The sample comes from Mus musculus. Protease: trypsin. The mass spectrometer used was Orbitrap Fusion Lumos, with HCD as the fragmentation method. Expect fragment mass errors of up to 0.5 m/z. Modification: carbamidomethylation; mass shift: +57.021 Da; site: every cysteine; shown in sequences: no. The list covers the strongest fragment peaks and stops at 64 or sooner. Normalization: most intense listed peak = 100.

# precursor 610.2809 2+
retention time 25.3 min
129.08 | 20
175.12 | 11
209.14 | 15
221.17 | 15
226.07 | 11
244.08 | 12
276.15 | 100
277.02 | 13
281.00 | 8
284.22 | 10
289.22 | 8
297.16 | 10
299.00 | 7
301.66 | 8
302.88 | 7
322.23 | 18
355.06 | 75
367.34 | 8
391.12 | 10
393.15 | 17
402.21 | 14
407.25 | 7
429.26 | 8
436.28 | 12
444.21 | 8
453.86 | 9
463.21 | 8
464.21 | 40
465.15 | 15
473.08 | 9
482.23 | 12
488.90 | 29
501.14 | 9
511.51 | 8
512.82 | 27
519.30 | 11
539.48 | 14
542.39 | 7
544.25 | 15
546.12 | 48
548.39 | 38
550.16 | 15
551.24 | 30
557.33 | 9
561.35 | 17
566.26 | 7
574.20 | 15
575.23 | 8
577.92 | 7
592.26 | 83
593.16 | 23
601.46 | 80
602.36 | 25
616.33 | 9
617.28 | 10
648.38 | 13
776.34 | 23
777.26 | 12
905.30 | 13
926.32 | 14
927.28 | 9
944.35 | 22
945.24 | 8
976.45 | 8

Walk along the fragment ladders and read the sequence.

Precursor m/z 610.2809, charge 2+, neutral mass 1218.547 Da.

The y ladder begins at 19.018 (water plus a proton) and is read from the C-terminus:
y1 175.12: +156.10 = R
y2 276.15: +101.03 = T
y3 391.12: +114.97 = D
y4 519.30: +128.18 = K/Q
y5 648.38: +129.08 = E
y6 776.34: +127.96 = K/Q
y7 905.30: +128.96 = E
y8 976.45: +71.15 = A
End of the y ladder to MH+: 243.10 = a gap, perhaps D + K/Q, or E + N, or G + W, or R + S

b ladder from the N-terminus, baseline proton = 1.007:
b2 244.08: +243.07 = a gap, perhaps D + K/Q, or E + N, or G + W, or R + S
b4 444.21: +200.13 = a gap, perhaps A + E, or L/I + S, or T + V
b ion 944.35: +500.14 = residues not identified by this step
Delta (MH+ - H2O - last b): 257.19 = a gap, perhaps A + W, or C(+57.02) + P, or E + K/Q, or R + T

Partial sequence: <gap 243.07>AE(K/Q)E(K/Q)DTR.

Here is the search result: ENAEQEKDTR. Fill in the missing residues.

The gap of 243.07 is EN, calculated 243.086.
Calculated mass 1218.548 Da; observed 1218.547 Da.

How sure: 99%
Assignments: 175.12 (y1) | 226.07 (b2-18) | 244.08 (b2) | 276.15 (y2) | 297.16 (b3-18) | 391.12 (y3) | 444.21 (b4) | 488.90 (y8^2+) | 519.30 (y4) | 546.12 (y9^2+) | 601.46 (p-18^2+) | 648.38 (y5) | 776.34 (y6) | 777.26 (y6 13C) | 905.30 (y7) | 926.32 (b8-18) | 927.28 (b8-18 13C) | 944.35 (b8) | 945.24 (b8 13C) | 976.45 (y8)